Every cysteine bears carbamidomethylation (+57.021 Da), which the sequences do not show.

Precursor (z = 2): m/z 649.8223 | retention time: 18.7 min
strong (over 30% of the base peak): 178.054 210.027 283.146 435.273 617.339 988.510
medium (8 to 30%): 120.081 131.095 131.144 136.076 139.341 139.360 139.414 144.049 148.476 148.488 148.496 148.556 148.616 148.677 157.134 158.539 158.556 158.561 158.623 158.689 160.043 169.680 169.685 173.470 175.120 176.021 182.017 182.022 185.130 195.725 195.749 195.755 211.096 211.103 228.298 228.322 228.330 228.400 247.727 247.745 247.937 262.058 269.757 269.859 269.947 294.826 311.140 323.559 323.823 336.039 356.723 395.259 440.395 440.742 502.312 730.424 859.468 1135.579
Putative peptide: YFEEIDAAGRK, 99%
Formula: C58H87N15O19 | Theoretical neutral mass: 1297.6303 Da | Explained intensity: 28% | Bonds covered: 6 of 10 | Taxon: Kuenenia stuttgartiensis | Order taken from the database: A7-K11
Fragment matches: {"imm(F)": 120.08, "imm(Y)": 136.08, "a2": 283.15, "b2": 311.14, "y5": 502.31, "y6": 617.34, "y7": 730.42, "y8": 859.47, "y9": 988.51, "y10": 1135.58}

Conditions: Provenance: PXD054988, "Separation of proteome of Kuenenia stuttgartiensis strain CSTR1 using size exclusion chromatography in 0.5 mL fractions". The material is from Candidatus Kuenenia stuttgartensis. Cell extract of the anammox bacterium Kuenenia stuttgartiensis strain CSTR1 was separated by size exclusion chromatography into 0.5 mL fractions. Each fraction and the crude extract were analysed by shotgun proteomics to map protein elution profiles. Sample conditions: run type: fraction series; strain: CSTR1; material: cell extract; extract: size exclusion fraction F18 (0.5 mL); fraction: F18. Cleavage enzyme: trypsin. Spectra were acquired by HCD fragmentation; the instrument was Orbitrap Fusion.